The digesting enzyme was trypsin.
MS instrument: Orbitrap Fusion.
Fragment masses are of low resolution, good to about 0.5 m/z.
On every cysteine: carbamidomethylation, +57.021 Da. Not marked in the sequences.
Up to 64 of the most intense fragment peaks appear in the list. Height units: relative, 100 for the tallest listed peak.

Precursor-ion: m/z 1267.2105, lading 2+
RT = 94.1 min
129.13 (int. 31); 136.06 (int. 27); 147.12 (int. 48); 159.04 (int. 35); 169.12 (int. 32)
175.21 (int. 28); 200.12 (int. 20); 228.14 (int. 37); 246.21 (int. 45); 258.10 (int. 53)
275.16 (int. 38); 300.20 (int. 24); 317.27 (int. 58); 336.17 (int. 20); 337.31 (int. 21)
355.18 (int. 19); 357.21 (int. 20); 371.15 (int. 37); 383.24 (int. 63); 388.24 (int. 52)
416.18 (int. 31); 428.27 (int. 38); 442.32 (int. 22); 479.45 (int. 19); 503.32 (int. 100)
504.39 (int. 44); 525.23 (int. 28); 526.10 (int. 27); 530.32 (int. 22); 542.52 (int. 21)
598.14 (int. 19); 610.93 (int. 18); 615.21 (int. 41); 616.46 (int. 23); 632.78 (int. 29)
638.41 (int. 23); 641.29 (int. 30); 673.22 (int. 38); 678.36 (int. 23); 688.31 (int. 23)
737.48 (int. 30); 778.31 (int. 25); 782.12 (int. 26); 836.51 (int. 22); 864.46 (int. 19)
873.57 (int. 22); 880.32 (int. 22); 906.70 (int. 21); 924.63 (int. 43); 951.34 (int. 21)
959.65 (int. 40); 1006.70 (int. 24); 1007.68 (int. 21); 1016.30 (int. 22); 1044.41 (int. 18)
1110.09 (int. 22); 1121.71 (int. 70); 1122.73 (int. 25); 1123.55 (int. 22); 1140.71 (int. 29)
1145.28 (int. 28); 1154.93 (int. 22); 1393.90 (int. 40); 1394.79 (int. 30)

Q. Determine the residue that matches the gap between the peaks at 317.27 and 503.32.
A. The two peaks differ by 186.05; this matches tryptophan (W), residue mass 186.08.

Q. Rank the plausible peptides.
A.
* SIARPVIVGIDGSQPAVDAAIWAVK [0.99]

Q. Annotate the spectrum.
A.
* 147.12 = y1
* 246.21 = y2
* 317.27 = y3
* 503.32 = y4
* 873.57 = y8
* 1140.71 = y11
* 678.36 = y13++
* 428.27 = b4
* 525.23 = b5
* 737.48 = b7
* 836.51 = b8
* 1006.70 = b10
* 1121.71 = b11
* 1393.90 = b14
* 959.65 = b20++
* 1016.30 = b21++
* 129.13 = y1-H2O
* 228.14 = y2-H2O
* 300.20 = y3-NH3
* 159.04 = immonium W
* 504.39 = y4 13C
* 1122.73 = b11 13C

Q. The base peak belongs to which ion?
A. m/z 503.32 represents y4, namely the last 4 residues (WAVK), charge 1+.

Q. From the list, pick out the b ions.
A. b4, b5, b7, b8, b10, b11, b14, b20 and b21.